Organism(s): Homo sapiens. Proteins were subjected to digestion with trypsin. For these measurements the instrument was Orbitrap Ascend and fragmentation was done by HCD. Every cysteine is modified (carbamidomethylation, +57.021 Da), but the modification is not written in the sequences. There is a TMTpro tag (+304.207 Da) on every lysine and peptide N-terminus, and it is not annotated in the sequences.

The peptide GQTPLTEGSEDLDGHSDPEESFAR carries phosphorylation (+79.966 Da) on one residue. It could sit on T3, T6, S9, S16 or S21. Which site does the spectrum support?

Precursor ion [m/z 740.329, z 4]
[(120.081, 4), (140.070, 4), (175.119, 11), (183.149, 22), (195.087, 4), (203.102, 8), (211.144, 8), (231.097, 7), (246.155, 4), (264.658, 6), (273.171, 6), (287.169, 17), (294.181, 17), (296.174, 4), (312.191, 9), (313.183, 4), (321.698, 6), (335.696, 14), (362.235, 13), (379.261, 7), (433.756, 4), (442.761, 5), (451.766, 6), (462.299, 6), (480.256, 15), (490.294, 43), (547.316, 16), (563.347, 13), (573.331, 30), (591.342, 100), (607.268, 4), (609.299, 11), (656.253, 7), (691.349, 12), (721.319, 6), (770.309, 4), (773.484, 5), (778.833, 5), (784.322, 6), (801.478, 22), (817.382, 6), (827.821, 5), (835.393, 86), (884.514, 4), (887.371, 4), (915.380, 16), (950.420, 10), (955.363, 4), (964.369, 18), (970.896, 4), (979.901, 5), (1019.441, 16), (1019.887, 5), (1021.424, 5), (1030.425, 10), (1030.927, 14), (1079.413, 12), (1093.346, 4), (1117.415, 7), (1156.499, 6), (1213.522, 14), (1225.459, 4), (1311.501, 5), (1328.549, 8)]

Take y4 at 480.256, y5 at 609.299 and y7 at 835.393: this evidence fits S16 and not S21. A fit to y11++ at 656.253, y9 at 1117.415 and y11 at 1311.501 is obtained with S16 and not with S9. The modification must be on S16, not on T6, to fit y11++ at 656.253, y17++ at 964.369 and y9 at 1117.415. GQTPLTEGSEDLDGHS(ph)DPEESFAR, modified at S16.

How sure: very strong, 99%
Peaks accounted for: b3 591.34, y7 835.39, b2 490.29, b3-H2O 573.33, b5 801.48, internal PL-CO 183.15, y17++ 964.37, internal TPL-H2O 294.18, y17-H3PO4++ 915.38, y9-H3PO4 1019.44, y4 480.26, y19-H3PO4++ iso1 1030.93, y11-H3PO4 1213.52, b1 362.24, a3 563.35, y19++ 1079.41, y1 175.12, y5 609.30, y19-H3PO4++ 1030.43, y8 950.42, internal TPL 312.19, internal TE-CO 203.10, internal PL 211.14, y12-H3PO4 1328.55, y9 1117.42, internal TE 231.10, y11++ 656.25, y10-H3PO4 1156.50, y6-NH3 721.32, a2 462.30, y7-H2O 817.38, y18-H2O++ 1019.89, y18-H3PO4++ 979.90, a5 773.48, y11 1311.50, y14-H3PO4++ 778.83, y14++ 827.82, y13++ 770.31, y2 246.16, imm. F 120.08, y17-H2O++ 955.36, b6-H2O 884.51, internal GH 195.09, y11-H3PO4++ 607.27